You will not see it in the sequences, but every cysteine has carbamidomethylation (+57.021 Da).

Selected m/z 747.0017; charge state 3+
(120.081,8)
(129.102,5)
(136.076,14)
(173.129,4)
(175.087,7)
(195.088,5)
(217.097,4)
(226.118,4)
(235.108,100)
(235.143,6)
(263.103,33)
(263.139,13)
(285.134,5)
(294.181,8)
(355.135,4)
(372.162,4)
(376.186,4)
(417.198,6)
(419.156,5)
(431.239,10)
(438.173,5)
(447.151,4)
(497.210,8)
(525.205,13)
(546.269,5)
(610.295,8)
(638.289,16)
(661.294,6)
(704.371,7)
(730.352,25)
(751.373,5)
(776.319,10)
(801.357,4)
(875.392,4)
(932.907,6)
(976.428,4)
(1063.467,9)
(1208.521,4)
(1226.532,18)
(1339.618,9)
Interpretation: DFLSNEGHIYSTVDDDHFK
Conf.: 99%
Modifications: none
Elemental formula: C99H139N25O35
Calculated monoisotopic mass: 2237.9865 Da
Mass error: -1.5 ppm
Explained intensity: 64%
Cleavages seen: 12 of 18
Source protein: Replication protein A 32 kDa subunit (RPA2, P15927)
Protein's organism: Homo sapiens
Precursor neutral mass: 2237.983 Da
Marked peaks:
(120.081,8) "immonium F"
(129.102,5) "y1-H2O"
(136.076,14) "immonium Y"
(173.129,4) "?"
(175.087,7) "?"
(195.088,5) "internal GH"
(217.097,4) "?"
(226.118,4) "?"
(235.108,100) "a2"
(235.143,6) "?"
(263.103,33) "b2"
(263.139,13) "?"
(285.134,5) "internal HF"
(294.181,8) "y2"
(355.135,4) "?"
(372.162,4) "?"
(376.186,4) "b3"
(417.198,6) "?"
(419.156,5) "?"
(431.239,10) "y3"
(438.173,5) "internal NEGH"
(447.151,4) "?"
(497.210,8) "?"
(525.205,13) "?"
(546.269,5) "y4"
(610.295,8) "?"
(638.289,16) "?"
(661.294,6) "y5"
(704.371,7) "?"
(730.352,25) "?"
(751.373,5) "?"
(776.319,10) "y6"
(801.357,4) "?"
(875.392,4) "y7"
(932.907,6) "?"
(976.428,4) "y8"
(1063.467,9) "y9"
(1208.521,4) "y10-H2O"
(1226.532,18) "y10"
(1339.618,9) "y11"

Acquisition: The origin of the sample is Homo sapiens. Sample conditions: clinical group: histologically normal; time: adult; material: monocytes; extract: basic reversed-phase peptide fractionation; method: basic reversed-phase fractionation, LTQ Orbitrap Elite; fraction: 17. Fragmentation used: HCD.